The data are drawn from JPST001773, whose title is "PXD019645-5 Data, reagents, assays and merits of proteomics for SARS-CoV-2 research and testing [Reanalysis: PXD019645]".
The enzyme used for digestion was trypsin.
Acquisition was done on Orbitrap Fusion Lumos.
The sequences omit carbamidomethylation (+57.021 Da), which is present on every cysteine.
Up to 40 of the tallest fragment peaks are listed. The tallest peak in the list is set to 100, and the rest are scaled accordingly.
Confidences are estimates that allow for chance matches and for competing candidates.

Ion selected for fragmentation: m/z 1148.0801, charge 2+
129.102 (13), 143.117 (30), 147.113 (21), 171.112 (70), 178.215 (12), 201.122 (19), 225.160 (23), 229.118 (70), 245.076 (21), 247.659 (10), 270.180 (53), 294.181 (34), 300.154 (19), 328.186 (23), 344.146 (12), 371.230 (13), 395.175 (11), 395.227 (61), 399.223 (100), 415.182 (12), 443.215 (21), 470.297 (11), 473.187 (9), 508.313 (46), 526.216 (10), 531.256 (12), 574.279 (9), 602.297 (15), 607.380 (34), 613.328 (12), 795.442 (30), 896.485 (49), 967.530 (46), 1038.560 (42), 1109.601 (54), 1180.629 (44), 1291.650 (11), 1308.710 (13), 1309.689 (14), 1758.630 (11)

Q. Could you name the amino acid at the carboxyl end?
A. Lysine, i.e. K.

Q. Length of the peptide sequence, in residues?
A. It contains 23 residues.

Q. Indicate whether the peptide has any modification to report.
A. No, there is none to report.

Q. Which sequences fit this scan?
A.
1. AVVEVDESGTQAAAATGMVITFK (confident, 99%)

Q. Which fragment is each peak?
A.
147.113,y1 +K
294.181,y2 +F
395.227,y3 +T
508.313,y4 +I
607.380,y5 +V
795.442,y7 +GM
896.485,y8 +T
967.530,y9 +A
1038.560,y10 +A
1109.601,y11 +A
1180.629,y12 +A
1308.710,y13 +Q
171.112,b2 +AV
270.180,b3 +V
399.223,b4 +E
129.102,y1-H2O
143.117,a2
371.230,a4
201.122,internal-VE-CO
229.118,internal-VE
245.076,internal-DE
328.186,internal-VVE
344.146,internal-EVD
443.215,internal-VEVD
473.187,internal-EVDE

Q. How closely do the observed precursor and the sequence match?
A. m/z (calc) = 1148.0805; error = -0.3 ppm.

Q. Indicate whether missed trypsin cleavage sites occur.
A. It has none.

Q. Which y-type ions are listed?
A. y1, y2, y3, y4, y5, y7, y8, y9, y10, y11, y12 and y13.

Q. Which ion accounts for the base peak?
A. The peak at m/z 399.223 belongs to b4, i.e. the first 4 residues (AVVE), charge 1+.